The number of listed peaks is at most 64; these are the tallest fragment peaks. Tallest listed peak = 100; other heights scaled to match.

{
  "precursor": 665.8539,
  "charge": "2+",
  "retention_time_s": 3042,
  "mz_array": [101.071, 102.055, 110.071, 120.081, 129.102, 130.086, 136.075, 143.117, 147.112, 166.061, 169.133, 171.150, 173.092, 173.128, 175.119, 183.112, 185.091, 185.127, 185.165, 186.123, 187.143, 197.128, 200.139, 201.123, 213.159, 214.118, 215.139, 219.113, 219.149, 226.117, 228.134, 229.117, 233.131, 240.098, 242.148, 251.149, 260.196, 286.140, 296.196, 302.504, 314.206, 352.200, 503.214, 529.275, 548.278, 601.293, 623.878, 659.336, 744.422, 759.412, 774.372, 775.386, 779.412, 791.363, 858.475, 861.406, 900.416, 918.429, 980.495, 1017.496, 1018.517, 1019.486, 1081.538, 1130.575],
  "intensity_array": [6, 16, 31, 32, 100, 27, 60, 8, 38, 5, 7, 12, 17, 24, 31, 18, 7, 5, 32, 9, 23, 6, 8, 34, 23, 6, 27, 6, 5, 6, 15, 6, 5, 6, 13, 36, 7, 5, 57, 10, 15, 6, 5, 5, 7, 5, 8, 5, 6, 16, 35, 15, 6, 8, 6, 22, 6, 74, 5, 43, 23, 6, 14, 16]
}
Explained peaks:
* 101.071 = Imm-Q
* 102.055 = Imm-E
* 129.102 = y1-H2O
* 130.086 = y1-NH3
* 147.112 = y1
* 173.128 = a2
* 183.112 = b2-H2O
* 201.123 = b2
* 296.196 = b3-H2O
* 314.206 = b3
* 548.278 = y4
* 774.372 = y6
* 861.406 = y7
* 900.416 = y8-H2O
* 918.429 = y8
* 980.495 = b10-H2O
* 1017.496 = y9
* 1130.575 = y10
Match: VTIVGSPESQWK
Posterior probability: 0.99
Alternative assignments: -
Chemical formula: C60H95N15O19 | Calculated monoisotopic mass: 1329.6929 Da | Precursor mass error: +0.3 ppm | Bonds covered: 7 of 11 | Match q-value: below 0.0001

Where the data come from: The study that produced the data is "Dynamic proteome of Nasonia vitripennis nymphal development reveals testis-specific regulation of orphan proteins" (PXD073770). Taxonomy: Nasonia vitripennis. Peptides were generated by digestion with trypsin. The data come from Q Exactive HF.